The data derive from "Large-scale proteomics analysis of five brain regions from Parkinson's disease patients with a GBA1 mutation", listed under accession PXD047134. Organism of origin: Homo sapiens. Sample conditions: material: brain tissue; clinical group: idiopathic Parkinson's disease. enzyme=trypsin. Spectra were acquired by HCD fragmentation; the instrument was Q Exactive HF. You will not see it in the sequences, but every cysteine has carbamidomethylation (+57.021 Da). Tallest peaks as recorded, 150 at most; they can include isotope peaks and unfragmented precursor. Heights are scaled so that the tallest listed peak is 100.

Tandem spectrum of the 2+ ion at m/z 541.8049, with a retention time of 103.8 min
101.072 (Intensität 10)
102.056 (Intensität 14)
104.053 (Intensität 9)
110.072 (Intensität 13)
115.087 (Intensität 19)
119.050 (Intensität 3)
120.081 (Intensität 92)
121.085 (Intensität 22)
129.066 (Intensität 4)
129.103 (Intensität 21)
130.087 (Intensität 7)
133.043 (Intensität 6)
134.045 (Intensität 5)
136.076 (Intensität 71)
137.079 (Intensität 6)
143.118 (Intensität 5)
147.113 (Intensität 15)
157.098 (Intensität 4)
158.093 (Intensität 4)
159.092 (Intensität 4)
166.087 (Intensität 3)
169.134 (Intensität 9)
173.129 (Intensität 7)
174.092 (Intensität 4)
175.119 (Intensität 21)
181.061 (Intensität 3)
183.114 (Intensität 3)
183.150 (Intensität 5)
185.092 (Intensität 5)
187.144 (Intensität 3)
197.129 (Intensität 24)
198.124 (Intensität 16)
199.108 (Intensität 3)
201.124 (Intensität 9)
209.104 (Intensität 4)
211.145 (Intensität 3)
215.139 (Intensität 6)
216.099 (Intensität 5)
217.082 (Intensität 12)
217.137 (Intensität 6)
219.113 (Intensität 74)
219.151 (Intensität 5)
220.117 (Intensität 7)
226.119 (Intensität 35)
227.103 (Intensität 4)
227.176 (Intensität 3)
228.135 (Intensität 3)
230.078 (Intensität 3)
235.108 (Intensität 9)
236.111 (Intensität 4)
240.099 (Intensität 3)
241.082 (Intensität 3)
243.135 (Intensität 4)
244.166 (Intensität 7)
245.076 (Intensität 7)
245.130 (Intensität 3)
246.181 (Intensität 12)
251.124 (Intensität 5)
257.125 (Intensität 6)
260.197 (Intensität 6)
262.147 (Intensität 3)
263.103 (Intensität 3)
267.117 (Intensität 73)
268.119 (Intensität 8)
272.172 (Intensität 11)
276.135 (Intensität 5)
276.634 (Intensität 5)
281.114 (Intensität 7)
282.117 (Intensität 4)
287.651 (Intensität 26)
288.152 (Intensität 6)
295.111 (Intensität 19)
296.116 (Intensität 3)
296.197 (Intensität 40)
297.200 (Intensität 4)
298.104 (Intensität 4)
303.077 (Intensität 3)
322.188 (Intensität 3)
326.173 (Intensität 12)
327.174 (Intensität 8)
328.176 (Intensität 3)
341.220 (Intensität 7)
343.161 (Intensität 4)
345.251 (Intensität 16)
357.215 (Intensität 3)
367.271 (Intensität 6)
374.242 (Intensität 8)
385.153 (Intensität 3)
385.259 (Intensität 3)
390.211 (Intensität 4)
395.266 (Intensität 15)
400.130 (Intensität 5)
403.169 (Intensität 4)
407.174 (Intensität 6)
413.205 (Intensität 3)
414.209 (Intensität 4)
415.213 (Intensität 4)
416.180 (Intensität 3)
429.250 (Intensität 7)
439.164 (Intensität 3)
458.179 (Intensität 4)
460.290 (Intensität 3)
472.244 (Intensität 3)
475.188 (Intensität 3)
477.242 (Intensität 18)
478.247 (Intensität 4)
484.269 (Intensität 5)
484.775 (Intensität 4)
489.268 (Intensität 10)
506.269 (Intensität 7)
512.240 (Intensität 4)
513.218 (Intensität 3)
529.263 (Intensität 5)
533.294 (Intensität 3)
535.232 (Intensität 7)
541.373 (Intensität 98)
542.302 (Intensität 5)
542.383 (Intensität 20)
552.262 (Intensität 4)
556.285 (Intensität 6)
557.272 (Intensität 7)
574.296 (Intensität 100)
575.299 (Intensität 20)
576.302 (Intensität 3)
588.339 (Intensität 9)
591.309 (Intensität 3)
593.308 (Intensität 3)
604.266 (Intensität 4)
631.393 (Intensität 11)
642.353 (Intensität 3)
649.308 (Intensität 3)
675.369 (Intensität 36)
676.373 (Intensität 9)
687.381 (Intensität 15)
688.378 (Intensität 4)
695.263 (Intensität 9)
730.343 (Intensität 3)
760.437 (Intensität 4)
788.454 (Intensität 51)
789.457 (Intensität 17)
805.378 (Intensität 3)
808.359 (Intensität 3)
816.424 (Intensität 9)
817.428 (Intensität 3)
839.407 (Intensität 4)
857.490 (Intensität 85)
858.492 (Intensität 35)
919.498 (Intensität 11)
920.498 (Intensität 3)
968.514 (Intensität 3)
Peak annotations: 175.119 [y1 +R], 272.172 [y2 +P], 385.259 [y3 +L], 631.393 [y5 +FV], 760.437 [y6 +E], 857.490 [y7 +P], 429.250 [y7^2], 226.119 [b2 +PQ], 158.093 [y1-NH3], 968.514 [y8-NH3], 484.269 [y8-H2O^2], 198.124 [a2], 533.294 [precursor-NH3^2], 489.268 [EFVL internal], 101.072 [imm. Q], 102.056 [imm. E], 120.081 [imm. F], 121.085 [imm. F M+1], 484.775 [y8-H2O^2 M+1], 858.492 [y7 M+1]
Ranked matches:
- PQPEFVLPR (high, 99%)
Modifications: none
Elemental formula: C51H79N13O13
Theoretical neutral mass: 1081.5920 Da
Mass error: +3.0 ppm
Bond coverage: 6 of 8
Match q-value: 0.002
Protein's organism: Homo sapiens
Measured neutral mass: 1081.595 Da
Order taken from the database: P1-Q2, F5-V6